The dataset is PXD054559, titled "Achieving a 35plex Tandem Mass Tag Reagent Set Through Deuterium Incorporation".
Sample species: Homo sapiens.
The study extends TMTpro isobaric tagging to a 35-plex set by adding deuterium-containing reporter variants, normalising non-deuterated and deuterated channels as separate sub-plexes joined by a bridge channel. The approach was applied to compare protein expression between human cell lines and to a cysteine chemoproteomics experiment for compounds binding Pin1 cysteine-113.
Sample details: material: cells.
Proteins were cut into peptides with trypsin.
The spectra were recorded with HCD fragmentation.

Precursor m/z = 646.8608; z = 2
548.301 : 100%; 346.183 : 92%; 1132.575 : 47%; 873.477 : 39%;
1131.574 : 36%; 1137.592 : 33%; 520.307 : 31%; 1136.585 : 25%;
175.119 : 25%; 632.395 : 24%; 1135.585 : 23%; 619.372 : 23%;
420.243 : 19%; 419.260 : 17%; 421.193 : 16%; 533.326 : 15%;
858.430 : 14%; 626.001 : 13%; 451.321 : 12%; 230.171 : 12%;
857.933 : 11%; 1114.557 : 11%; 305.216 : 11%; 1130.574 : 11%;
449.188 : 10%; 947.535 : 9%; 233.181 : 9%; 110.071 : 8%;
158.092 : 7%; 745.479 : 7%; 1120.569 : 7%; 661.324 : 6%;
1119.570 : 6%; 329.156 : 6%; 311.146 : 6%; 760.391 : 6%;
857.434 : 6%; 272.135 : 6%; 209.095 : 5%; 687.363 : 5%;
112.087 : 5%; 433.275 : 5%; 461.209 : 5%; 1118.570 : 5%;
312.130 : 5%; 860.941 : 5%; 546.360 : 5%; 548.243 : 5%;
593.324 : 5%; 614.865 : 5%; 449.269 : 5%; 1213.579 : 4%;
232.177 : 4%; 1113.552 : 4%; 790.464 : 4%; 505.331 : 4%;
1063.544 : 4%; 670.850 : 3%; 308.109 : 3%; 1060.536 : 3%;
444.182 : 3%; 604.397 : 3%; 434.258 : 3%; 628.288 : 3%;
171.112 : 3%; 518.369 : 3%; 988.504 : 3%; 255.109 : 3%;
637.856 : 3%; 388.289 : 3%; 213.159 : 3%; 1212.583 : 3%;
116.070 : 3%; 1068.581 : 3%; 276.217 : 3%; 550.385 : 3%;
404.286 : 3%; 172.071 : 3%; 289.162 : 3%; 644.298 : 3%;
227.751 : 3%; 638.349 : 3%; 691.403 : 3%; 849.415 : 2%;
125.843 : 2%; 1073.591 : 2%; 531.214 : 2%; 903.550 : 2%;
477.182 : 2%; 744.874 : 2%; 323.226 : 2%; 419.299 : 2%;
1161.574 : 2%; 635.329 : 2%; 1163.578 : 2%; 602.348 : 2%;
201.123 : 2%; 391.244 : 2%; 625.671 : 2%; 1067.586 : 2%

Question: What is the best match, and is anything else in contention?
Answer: (tmtpro)-DLVLSDGNR
Reliability: very strong

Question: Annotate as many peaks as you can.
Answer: 112.09 (Imm-R-NH3) | 158.09 (y1-NH3+) | 175.12 (y1+) | 272.14 (y2-NH3+) | 289.16 (y2+) | 305.22 (tag ion) | 329.16 (y3-NH3+) | 346.18 (y3+) | 420.24 (b1+) | 444.18 (y4-NH3+) | 461.21 (y4+) | 505.33 (a2+) | 531.21 (y5-NH3+) | 533.33 (b2+) | 548.24 (y5+) | 604.40 (a3+) | 632.40 (b3+) | 637.86 (precursor-H2O++) | 638.35 (precursor-NH3++) | 644.30 (y6-NH3+) | 661.32 (y6+) | 745.48 (b4+) | 760.39 (y7+) | 873.48 (y8+) | 947.54 (b6+)

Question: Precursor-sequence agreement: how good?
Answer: We calculate m/z 646.8601, so the error is +1.1 ppm.

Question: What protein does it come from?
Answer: RNA-binding protein 5 (RBM5, P52756), residues 319 to 327.

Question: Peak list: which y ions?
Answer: y1, y2, y3, y4, y5, y6, y7 and y8.

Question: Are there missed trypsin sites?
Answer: No missed sites.